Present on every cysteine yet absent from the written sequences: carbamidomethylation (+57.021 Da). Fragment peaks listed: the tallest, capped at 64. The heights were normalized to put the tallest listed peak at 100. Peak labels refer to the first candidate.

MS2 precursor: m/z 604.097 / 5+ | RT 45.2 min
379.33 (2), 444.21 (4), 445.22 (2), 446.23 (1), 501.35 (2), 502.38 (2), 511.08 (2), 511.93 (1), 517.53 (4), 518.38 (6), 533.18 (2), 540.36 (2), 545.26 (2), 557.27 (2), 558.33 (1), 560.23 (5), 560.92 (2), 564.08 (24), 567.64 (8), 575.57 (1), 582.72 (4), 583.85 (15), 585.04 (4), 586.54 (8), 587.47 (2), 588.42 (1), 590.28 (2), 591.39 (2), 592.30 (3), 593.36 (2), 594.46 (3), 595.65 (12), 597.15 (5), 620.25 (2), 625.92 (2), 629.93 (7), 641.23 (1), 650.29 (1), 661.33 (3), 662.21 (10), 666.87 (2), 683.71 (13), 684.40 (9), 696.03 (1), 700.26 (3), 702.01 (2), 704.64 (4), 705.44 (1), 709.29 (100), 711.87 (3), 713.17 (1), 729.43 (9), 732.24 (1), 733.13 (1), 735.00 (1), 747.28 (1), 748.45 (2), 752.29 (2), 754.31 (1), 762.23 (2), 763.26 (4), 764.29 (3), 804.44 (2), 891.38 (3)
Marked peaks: y11^2 684.40, y6 or b6 709.29
Match: DTVTYEDVHVNFTKEEWTLLHPSQK
P(correct): 0.80
Other candidates: -

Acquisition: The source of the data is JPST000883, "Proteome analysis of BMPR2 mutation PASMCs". The specimen is from Mus musculus. The sample: material: pulmonary artery smooth muscle cells; treatment: hypoxia. Enzymatic digestion was performed using trypsin. Acquired on Orbitrap Fusion ETD. Expect fragment mass errors of up to 0.5 m/z.